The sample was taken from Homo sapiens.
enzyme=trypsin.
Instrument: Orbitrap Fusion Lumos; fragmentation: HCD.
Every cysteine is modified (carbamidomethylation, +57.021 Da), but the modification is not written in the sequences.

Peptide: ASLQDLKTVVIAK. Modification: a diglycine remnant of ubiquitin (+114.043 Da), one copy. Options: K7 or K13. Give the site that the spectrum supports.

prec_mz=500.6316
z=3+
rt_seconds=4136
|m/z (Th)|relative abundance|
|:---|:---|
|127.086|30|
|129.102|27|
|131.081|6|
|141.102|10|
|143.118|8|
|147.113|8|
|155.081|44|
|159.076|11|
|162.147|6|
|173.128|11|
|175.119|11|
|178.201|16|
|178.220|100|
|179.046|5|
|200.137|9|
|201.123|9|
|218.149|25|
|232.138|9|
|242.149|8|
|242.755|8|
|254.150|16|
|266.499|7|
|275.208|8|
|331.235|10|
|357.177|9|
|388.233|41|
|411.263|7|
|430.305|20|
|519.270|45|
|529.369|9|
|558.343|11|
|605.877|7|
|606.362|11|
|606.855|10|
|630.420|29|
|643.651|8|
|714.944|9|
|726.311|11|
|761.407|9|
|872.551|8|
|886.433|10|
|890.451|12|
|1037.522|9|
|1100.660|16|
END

y2 at 218.149, y4 at 430.305 and y6 at 630.420 can be explained by K7 but not by K13. The modified residue is K7: ASLQDLK(gg)TVVIAK.

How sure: 99%
Ion assignments: 129.102 y1-H2O, 131.081 a2, 147.113 y1, 159.076 b2, 200.137 y2-H2O, 201.123 y2-NH3, 218.149 y2, 254.150 b3-H2O, 331.235 y3, 357.177 internal LQD, 430.305 y4, 529.369 y5, 606.362 y10-NH3++, 630.420 y6, 872.551 y7, 1100.660 y9